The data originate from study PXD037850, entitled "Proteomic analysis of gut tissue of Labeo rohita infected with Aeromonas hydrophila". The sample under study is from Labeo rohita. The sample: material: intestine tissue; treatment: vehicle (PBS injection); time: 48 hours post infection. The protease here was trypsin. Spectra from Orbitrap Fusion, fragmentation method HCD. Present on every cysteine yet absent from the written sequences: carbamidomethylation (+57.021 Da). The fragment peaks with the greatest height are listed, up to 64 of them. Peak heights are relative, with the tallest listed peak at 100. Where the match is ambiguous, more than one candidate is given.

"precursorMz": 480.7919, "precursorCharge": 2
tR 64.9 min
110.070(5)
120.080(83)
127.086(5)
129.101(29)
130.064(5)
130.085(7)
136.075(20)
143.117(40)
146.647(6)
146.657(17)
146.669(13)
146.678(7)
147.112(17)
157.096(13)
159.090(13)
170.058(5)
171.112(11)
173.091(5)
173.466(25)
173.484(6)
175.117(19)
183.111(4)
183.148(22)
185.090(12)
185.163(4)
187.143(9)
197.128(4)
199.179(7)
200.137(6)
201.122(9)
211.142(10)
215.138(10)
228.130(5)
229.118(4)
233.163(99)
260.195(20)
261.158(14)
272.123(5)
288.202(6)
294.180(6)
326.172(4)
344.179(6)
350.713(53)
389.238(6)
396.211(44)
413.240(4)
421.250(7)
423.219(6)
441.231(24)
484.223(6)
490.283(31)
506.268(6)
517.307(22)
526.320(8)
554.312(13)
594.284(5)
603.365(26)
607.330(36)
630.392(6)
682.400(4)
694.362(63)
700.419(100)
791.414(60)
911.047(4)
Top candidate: FIPLTELK (99%)
Molecular formula: C47H77N9O12
Precursor error: +0.1 ppm
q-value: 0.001
From protein: Thymocyte nuclear protein 1 (ROHU_005153, A0A498LMI2)
Location: 179-186
Taxon: Labeo rohita
Precursor neutral mass: 959.569 Da
Identified fragments: 120.080 (F immonium), 129.101 (y1-H2O), 130.085 (y1-NH3), 147.112 (y1), 233.163 (a2), 260.195 (y2), 261.158 (b2), 344.179 (internal LTE), 350.713 (y6++), 389.238 (y3), 441.231 (internal PLTE), 490.283 (y4), 554.312 (internal PLTEL), 603.365 (y5), 700.419 (y6)
Likely interfering peptide: AVPSWFVR, charge 2, m/z 481.27; its peaks: 171.112 (b2), 175.117 (y1), 421.250 (y3), 607.330 (y4), 694.362 (y5), 791.414 (y6)